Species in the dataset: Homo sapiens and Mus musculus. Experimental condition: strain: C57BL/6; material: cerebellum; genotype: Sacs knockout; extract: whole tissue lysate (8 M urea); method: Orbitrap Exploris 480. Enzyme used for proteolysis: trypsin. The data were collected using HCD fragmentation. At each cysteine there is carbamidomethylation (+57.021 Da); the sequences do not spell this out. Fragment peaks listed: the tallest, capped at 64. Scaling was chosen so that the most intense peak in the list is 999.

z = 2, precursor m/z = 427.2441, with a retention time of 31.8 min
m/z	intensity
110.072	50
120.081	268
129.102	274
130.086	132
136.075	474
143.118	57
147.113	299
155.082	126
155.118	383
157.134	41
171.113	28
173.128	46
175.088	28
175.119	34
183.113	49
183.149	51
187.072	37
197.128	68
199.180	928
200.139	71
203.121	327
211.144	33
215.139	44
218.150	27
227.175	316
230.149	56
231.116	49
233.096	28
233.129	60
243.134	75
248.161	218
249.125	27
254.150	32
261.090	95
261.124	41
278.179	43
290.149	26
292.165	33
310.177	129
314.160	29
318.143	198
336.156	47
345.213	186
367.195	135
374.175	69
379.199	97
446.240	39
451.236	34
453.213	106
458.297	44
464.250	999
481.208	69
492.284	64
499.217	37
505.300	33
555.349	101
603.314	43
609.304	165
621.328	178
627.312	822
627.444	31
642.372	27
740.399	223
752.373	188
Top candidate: LLYPGYK
P(correct): 99%
Mods: none
Chemical formula: C43H64N8O10
Explained intensity: 59%
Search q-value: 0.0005
Fragment ions: 129.10 (y1-H2O); 130.09 (y1-NH3); 136.08 (imm(Y)); 147.11 (y1); 155.08 (int. PG); 199.18 (a2); 227.18 (b2); 233.13 (int. YP-CO); 261.12 (int. YP); 292.17 (y2-H2O); 310.18 (y2); 314.16 (y5++); 318.14 (int. YPG); 367.20 (y3); 446.24 (y4-H2O); 464.25 (y4); 481.21 (int. YPGY); 627.31 (y5); 740.40 (y6)